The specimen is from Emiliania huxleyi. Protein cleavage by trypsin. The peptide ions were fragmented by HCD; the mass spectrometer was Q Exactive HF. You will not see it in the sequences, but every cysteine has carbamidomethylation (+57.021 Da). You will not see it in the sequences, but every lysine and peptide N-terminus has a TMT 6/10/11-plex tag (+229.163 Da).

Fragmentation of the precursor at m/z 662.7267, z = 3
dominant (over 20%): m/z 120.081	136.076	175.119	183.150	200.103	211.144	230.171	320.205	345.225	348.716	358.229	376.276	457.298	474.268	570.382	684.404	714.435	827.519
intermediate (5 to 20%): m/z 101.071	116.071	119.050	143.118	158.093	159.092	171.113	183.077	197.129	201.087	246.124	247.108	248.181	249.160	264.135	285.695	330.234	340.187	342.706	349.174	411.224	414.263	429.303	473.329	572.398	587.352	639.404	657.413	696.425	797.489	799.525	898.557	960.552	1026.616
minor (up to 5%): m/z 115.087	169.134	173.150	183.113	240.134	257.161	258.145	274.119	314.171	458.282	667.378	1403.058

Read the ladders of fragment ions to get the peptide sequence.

Precursor at m/z 662.7267 and 3+, hence neutral mass 1985.158 Da.

y-ion ladder, read starting at the C-terminus, from H2O plus a proton (19.018):
y1 175.119: +156.101 = R
y3 345.225: +170.106 = a mass that would fit A + V, or G + L/I
y4 474.268: +129.043 = E
y5 587.352: +113.084 = L/I
y6 684.404: +97.052 = P
y7 797.489: +113.085 = L/I
y8 960.552: +163.063 = Y
What remains between the final y ion and the whole peptide (MH+)? 1025.61 = an unread stretch

Series: b; read from: N-terminus; start: a proton (1.007):
b1 358.229: +357.222 = Q with the terminal +229.16
b2 457.298: +99.069 = V
b3 570.382: +113.084 = L/I
b4 657.413: +87.031 = S
b5 714.435: +57.022 = G
b6 827.519: +113.084 = L/I
b7 898.557: +71.038 = A
b8 1026.616: +128.059 = Q

These singly charged ions give only part of the sequence: QVLSGLAQYLPLE<170.106>R. Each L may be isoleucine.

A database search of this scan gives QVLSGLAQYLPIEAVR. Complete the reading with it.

170.106 Da is AV, whose residues add up to 170.106.
Total: 1985.151 Da calculated, 1985.158 Da from the precursor.

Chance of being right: 0.99
Peak annotations: Imm-Q (101.071); Imm-Y (136.076); GL-CO internal (143.118); y1-NH3 (158.093); GL internal (171.113); y1 (175.119); EA-H2O internal (183.077); LP-CO internal (183.150); AQ internal (200.103); EA internal (201.087); LP internal (211.144); whole tag (230.171); LSG-H2O internal (240.134); y2-NH3 (257.161); LSG internal (258.145); IEA internal (314.171); a1 (330.234); PIE internal (340.187); y6++ (342.706); y3 (345.225); b1 (358.229); PIEA internal (411.224); a2 (429.303); b2 (457.298); y4 (474.268); b3 (570.382); y5 (587.352); b4-H2O (639.404); b4 (657.413); y6-NH3 (667.378); y6 (684.404); b5-H2O (696.425); b5 (714.435); y7 (797.489); a6 (799.525); b6 (827.519); b7 (898.557); y8 (960.552); b8 (1026.616)